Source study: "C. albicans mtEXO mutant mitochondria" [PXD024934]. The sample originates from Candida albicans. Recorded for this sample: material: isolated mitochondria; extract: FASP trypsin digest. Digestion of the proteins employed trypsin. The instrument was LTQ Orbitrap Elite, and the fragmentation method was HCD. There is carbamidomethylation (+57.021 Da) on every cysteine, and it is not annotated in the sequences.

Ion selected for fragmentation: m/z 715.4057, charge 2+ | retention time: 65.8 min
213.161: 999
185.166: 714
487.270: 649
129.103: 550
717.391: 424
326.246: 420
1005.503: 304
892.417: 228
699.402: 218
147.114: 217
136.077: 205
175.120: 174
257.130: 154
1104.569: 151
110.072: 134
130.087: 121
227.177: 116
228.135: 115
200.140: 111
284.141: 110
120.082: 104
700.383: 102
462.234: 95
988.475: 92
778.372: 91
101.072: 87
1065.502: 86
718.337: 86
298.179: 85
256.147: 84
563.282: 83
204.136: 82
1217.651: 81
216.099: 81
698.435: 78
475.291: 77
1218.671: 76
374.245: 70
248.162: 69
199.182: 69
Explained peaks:
| m/z | ion |
|---|---|
| 147.114 | y1 +K |
| 462.234 | y4 +NSN |
| 563.282 | y5 +T |
| 778.372 | y7 +NT |
| 892.417 | y8 +N |
| 1005.503 | y9 +L |
| 1104.569 | y10 +V |
| 1217.651 | y11 +L |
| 213.161 | b2 +VL |
| 326.246 | b3 +L |
| 129.103 | y1-H2O |
| 130.087 | y1-NH3 |
| 988.475 | y9-NH3 |
| 185.166 | a2 |
| 199.182 | internal-LL-CO |
| 200.140 | internal-LN-CO |
| 216.099 | internal-NT |
| 227.177 | internal-LL |
| 228.135 | internal-LN |
Ranked matches:
* VLLVLNNTTNSNK [99%]
Chemical formula: C61H108N18O21
Precursor error: +2.2 ppm
Protein: Vacuolar protein sorting-associated protein 45 (CAALFM_C603300CA, A0A1D8PQ45)
Position in protein: 404-416
Taxon: Candida albicans
Residues whose order the peaks leave open: V1-L2, N7-T8, N10-N12